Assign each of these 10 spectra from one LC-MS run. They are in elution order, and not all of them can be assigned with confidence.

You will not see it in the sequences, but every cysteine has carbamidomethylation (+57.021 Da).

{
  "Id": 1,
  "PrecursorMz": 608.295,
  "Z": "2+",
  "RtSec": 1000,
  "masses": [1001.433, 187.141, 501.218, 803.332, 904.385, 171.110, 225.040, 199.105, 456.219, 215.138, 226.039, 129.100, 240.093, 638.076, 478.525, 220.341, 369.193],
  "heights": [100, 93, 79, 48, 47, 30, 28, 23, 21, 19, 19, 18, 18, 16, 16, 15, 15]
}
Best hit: TLPTSMESHGR (fairly high)
Identified fragments: 171.110 int(PT-CO), 187.141 a2, 199.105 int(PT), 215.138 b2, 369.193 y3, 456.219 y4, 501.218 y9^2, 803.332 y7, 904.385 y8, 1001.433 y9

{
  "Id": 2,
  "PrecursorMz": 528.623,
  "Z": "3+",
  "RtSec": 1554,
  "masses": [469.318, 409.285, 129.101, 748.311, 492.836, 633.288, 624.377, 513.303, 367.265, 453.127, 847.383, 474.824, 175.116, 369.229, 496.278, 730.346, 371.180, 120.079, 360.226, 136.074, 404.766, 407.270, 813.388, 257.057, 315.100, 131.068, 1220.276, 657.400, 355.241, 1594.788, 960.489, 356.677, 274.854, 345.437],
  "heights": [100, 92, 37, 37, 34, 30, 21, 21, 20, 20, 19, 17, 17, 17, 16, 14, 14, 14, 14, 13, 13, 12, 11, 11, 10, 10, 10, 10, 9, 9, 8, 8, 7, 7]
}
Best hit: REPLKLVDGGESQR (fairly high)
Identified fragments: 175.116 y1, 360.226 b6-H2O^2, 369.229 b6^2, 496.278 b9-NH3^2, 624.377 b5, 633.288 y6, 748.311 y7, 847.383 y8

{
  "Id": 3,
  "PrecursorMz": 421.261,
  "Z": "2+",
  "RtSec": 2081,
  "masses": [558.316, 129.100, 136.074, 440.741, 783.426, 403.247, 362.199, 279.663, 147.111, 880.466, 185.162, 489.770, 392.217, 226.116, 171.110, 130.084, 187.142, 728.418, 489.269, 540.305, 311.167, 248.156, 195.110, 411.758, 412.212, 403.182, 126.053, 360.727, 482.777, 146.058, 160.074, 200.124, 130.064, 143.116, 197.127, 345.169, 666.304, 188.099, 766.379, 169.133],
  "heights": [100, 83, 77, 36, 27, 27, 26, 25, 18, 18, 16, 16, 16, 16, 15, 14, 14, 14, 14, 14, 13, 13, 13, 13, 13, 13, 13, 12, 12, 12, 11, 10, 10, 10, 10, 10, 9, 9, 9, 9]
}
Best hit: LGIPVNTK (high)
Identified fragments: 129.100 y1-H2O, 130.084 y1-NH3, 143.116 a2, 147.111 y1, 171.110 b2, 248.156 y2, 279.663 y5^2, 311.167 int(PVN), 345.169 y3-NH3, 362.199 y3, 412.212 int(PVNT), 540.305 y5-H2O, 558.316 y5, 728.418 y7

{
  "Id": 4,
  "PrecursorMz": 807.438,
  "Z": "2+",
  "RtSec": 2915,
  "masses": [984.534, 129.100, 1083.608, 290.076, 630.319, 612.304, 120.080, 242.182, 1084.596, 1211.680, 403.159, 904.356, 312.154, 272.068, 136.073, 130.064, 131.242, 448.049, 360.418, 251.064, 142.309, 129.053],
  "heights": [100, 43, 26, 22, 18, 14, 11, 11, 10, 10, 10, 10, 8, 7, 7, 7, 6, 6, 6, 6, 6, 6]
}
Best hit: ECLKVPTNEGVLVR (fairly high)
Identified fragments: 242.182 int(LK), 272.068 b2-H2O, 290.076 b2, 403.159 b3, 612.304 b5-H2O, 630.319 b5, 984.534 y9, 1083.608 y10

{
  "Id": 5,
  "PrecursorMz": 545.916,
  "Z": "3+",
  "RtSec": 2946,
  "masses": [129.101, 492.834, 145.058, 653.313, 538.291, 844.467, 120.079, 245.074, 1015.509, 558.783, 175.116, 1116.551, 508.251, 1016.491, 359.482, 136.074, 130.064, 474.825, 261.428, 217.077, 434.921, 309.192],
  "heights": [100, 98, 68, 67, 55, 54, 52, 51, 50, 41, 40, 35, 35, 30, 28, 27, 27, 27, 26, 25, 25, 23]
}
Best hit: SGDEMTSFKDYVTR (fairly high)
Identified fragments: 120.079 Imm-F, 136.074 Imm-Y, 145.058 b2, 175.116 y1, 217.077 int(DE-CO), 245.074 int(DE), 508.251 y8^2, 538.291 y4, 558.783 y9^2, 653.313 y5, 1015.509 y8, 1116.551 y9

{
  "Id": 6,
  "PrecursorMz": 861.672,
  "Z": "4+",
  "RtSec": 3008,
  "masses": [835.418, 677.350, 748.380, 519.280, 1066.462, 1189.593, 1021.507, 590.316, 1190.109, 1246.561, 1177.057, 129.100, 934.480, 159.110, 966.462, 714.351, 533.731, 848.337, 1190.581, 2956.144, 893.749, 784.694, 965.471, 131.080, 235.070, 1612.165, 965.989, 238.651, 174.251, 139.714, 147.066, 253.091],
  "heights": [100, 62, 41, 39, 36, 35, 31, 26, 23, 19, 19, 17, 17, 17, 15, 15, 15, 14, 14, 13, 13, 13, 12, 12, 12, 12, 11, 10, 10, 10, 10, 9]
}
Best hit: SGSEVHGFQHPLFSRPSQTGNTASVSASAGSISR (fairly high)
Identified fragments: 519.280 y5, 533.731 b10^2, 590.316 y6, 677.350 y7, 748.380 y8, 784.694 b22^3, 835.418 y9, 934.480 y10, 1021.507 y11, 1066.462 b10, 1189.593 y24^2, 1246.561 b24-H2O^2

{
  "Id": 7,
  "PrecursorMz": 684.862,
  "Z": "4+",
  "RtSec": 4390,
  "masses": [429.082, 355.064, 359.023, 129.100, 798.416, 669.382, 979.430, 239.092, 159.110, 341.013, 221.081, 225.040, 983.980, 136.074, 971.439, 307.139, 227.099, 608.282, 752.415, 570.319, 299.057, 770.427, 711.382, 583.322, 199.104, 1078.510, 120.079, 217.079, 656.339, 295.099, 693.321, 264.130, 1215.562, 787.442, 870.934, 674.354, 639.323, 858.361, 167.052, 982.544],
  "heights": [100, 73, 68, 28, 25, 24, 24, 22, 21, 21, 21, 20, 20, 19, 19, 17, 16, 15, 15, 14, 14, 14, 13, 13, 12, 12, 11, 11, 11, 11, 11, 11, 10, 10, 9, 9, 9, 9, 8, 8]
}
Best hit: SGKPVTVTPEEGILIHVSQASLGECK (fairly high)
Identified fragments: 129.100 y1-H2O, 307.139 y2, 570.319 b6, 608.282 y11^2, 639.323 b13-H2O^2, 656.339 y18^3, 669.382 b7, 693.321 y6, 752.415 b8-H2O, 770.427 b8, 870.934 y16^2, 979.430 y9, 983.980 y18^2, 1078.510 y10, 1215.562 y11

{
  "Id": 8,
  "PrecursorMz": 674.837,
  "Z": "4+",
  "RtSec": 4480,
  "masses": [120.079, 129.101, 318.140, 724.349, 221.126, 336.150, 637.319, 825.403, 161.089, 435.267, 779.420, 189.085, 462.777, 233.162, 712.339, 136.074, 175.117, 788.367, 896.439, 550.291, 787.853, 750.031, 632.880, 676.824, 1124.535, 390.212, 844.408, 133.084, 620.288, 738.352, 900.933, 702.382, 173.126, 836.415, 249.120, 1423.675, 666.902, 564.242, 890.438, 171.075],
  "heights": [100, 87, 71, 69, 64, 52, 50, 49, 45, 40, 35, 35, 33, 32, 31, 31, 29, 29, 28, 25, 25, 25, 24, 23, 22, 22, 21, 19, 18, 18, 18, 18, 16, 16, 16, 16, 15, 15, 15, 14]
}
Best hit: TSFIPDKECQRPDLLATSSDFLR (high)
Identified fragments: 120.079 Imm-F, 161.089 a2, 171.075 b2-H2O, 175.117 y1, 189.085 b2, 318.140 b3-H2O, 336.150 b3, 435.267 y3, 550.291 y4, 620.288 y5-NH3, 637.319 y5, 724.349 y6, 750.031 y19^3, 787.853 b13^2, 825.403 y7, 844.408 b14^2, 896.439 y8, 900.933 b15^2, 1124.535 y19^2

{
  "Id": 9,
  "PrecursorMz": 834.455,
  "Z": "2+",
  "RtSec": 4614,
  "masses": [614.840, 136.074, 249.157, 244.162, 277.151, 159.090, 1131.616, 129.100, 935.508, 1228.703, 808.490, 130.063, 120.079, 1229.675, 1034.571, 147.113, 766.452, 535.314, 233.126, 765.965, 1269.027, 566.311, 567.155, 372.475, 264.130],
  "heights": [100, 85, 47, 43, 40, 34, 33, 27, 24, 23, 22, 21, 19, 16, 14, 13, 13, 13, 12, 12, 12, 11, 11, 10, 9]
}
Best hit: LYYPPVAAVSISYPK (fairly high)
Identified fragments: 129.100 y1-H2O, 136.074 Imm-Y, 147.113 y1, 244.162 y2, 249.157 a2, 277.151 b2, 535.314 int(PPVAAV), 566.311 y11^2, 614.840 y12^2, 935.508 y9, 1034.571 y10, 1131.616 y11, 1228.703 y12

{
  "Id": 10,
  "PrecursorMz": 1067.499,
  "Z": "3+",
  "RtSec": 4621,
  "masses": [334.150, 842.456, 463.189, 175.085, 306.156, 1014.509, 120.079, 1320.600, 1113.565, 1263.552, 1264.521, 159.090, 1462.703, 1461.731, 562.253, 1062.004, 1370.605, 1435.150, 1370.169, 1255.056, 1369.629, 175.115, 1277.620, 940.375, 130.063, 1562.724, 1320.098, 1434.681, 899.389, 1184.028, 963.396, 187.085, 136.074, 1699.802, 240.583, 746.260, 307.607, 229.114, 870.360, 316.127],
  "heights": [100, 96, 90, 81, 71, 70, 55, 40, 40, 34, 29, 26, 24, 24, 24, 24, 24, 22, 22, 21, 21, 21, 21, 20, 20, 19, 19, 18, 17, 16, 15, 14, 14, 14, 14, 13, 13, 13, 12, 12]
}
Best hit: FWEVICDEHGIDHTGQYVGDSPLQLER (low)
Identified fragments: 120.079 Imm-F, 136.074 Imm-Y, 159.090 Imm-W, 175.115 y1, 229.114 int(EV), 306.156 a2, 316.127 int(WE), 334.150 b2, 463.189 b3, 562.253 b4, 842.456 y7, 870.360 b14^2, 1014.509 y9, 1113.565 y10, 1255.056 y22-NH3^2, 1263.552 y22^2, 1320.098 y23^2, 1320.600 y23^2 isotope, 1369.629 y24^2, 1461.731 y13, 1699.802 y15

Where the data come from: Organism(s): Arabidopsis thaliana. Proteolytic enzyme: trypsin. Acquisition details: instrument Orbitrap Exploris 480, fragmentation HCD.